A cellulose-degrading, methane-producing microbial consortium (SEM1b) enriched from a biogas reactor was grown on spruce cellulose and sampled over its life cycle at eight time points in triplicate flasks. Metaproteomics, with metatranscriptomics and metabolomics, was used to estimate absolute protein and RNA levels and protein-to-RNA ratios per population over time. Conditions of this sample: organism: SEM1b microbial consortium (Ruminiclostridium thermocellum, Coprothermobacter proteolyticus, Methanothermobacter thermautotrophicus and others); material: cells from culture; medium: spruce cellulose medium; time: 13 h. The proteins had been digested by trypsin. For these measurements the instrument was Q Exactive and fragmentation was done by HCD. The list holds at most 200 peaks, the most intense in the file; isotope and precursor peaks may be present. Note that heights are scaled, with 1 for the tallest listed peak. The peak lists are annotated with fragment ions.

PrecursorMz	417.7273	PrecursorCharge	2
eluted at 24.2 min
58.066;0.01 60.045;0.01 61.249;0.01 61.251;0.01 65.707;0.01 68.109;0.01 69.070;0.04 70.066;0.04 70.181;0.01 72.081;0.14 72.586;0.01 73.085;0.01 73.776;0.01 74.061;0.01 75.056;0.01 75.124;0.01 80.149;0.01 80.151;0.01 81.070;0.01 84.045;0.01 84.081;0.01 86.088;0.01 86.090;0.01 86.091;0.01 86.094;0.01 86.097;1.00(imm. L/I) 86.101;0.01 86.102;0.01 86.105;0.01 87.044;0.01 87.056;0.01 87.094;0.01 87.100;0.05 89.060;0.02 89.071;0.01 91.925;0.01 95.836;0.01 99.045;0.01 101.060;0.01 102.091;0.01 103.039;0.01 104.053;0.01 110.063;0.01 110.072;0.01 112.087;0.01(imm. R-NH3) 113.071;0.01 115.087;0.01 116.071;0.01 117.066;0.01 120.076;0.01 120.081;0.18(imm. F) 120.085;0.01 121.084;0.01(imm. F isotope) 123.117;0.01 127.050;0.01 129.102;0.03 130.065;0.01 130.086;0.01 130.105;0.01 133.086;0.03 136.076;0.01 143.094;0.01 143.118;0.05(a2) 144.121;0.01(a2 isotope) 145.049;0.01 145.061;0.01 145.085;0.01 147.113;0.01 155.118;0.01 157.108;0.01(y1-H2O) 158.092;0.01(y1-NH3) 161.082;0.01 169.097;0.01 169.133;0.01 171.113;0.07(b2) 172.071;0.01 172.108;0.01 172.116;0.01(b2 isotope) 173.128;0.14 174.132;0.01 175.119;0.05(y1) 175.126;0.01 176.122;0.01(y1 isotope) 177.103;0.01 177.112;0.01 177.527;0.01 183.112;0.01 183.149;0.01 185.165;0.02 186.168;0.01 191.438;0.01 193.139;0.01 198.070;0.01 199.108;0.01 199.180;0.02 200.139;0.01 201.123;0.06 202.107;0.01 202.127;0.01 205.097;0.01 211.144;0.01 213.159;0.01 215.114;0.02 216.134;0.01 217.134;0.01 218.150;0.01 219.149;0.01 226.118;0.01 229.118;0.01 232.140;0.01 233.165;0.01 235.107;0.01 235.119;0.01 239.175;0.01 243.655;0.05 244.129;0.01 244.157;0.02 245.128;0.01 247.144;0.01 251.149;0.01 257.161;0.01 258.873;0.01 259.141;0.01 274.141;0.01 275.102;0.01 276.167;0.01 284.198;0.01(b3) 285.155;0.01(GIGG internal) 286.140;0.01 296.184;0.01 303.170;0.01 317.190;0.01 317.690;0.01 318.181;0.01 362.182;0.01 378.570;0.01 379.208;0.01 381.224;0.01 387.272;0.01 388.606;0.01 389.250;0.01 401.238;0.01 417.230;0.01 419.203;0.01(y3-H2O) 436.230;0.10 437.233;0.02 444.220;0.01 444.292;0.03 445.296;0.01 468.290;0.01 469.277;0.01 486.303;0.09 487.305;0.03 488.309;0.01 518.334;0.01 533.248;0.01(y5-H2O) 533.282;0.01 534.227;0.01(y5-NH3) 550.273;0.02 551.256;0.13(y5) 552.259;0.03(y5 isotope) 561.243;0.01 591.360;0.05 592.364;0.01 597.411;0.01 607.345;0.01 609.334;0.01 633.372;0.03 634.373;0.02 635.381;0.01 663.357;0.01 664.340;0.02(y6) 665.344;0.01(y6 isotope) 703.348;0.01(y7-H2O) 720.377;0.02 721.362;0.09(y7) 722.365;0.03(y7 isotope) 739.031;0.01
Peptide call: LGIGGDFR, probability 0.75
Likely also present: SGVFGLVR, 2+, precursor 417.74. Ions: b2 145.061, b3 244.129, y3 387.272, y4 444.292, y5 591.360